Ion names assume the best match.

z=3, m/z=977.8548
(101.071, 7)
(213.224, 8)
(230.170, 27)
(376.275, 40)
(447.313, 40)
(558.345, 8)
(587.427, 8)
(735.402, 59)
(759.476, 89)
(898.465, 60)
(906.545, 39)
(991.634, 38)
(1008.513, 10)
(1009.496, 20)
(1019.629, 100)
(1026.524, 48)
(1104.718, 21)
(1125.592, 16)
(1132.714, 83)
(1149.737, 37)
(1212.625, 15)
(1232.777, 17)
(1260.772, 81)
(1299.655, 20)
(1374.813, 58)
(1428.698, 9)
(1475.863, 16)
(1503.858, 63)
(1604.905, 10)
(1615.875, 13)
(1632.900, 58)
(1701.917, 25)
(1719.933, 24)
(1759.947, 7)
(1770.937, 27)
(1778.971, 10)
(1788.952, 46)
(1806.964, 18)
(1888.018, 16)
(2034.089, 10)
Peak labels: 376.28 = y_1 | 447.31 = y_2 | 735.40 = y_4 | 898.47 = y_5 | 1026.52 = y_6 | 1125.59 = y_7 | 1212.63 = y_8 | 1299.66 = y_9 | 1428.70 = y_10 | 587.43 = b_1 | 759.48 = b_3 | 906.55 = b_4 | 1019.63 = b_5 | 1132.71 = b_6 | 1260.77 = b_7 | 1374.81 = b_8 | 1503.86 = b_9 | 1632.90 = b_10 | 1719.93 = b_11 | 1806.96 = b_12 | 2034.09 = b_14 | 558.35 = y_3-NH3 | 1009.50 = y_6-NH3 | 1615.88 = b_10-NH3 | 1701.92 = b_11-H2O | 1788.95 = b_12-H2O | 1888.02 = b_13-H2O | 991.63 = a_5 | 1104.72 = a_6 | 1232.78 = a_7 | 1475.86 = a_9 | 1604.91 = a_10 | 1778.97 = a_12 | 101.07 = immonium Q | 230.17 = tag ion
Peptide: (tmt)-K(tmt)GDFLLQNEESSVQYC(cam)QAK(tmt)
Posterior probability: 0.99
Competing matches: none
Molecular formula: C120[13C]12H210N29[15N]3O40S | Calculated mass: 2930.5416 Da | Precursor error: +0.3 ppm | Share of listed intensity explained: 93% | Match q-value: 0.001 | From protein: Guanylate-binding protein 6 (GBP6, Q6ZN66) | Precursor neutral mass: 2930.543 Da | Order not shown by the fragments: G2-D3, C16-Q17

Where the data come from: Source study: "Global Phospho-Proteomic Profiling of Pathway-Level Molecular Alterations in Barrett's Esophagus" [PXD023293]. Sample species: Homo sapiens. The sample: material: esophageal biopsy; multiplexed: Barrett's esophagus, paired adjacent normal and non-Barrett's control biopsies. Digestion: trypsin. Tandem mass spectra were obtained on Q Exactive HF-X. The peak lists were processed by MaxQuant, which moves fragments of known charge to their 1+ m/z.